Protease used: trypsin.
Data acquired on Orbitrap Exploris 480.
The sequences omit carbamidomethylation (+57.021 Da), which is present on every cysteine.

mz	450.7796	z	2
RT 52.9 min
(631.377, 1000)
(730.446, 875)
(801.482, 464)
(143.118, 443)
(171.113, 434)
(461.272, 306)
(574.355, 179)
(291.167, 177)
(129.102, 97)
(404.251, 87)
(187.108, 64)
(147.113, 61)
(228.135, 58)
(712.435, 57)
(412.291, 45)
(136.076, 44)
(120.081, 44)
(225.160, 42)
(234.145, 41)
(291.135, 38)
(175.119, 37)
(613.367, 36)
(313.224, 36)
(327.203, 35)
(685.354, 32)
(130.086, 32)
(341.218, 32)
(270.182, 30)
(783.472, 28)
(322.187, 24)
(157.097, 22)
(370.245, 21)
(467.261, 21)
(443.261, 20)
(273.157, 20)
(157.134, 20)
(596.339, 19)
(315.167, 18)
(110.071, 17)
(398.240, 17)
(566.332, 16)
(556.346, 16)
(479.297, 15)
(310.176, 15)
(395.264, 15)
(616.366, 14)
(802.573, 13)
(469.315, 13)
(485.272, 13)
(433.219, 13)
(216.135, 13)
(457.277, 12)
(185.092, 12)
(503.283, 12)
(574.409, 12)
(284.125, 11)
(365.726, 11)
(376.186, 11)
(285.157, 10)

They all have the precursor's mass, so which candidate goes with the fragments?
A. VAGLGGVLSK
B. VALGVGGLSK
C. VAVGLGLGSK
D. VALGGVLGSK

Answer: C

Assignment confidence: 0.99
Matched peaks:
m/z 129.102: y1-H2O
m/z 130.086: y1-NH3
m/z 143.118: a2
m/z 147.113: y1
m/z 157.097: VG internal
m/z 171.113: b2
m/z 216.135: y2-H2O
m/z 228.135: AVG internal
m/z 234.145: y2
m/z 270.182: b3
m/z 273.157: y3-H2O
m/z 291.167: y3
m/z 315.167: GLGS internal
m/z 327.203: b4
m/z 341.218: AVGL internal
m/z 365.726: y8++
m/z 404.251: y4
m/z 443.261: y5-H2O
m/z 461.272: y5
m/z 479.297: b6-H2O
m/z 556.346: y6-H2O
m/z 574.355: y6
m/z 613.367: y7-H2O
m/z 631.377: y7
m/z 712.435: y8-H2O
m/z 730.446: y8
m/z 783.472: y9-H2O
m/z 801.482: y9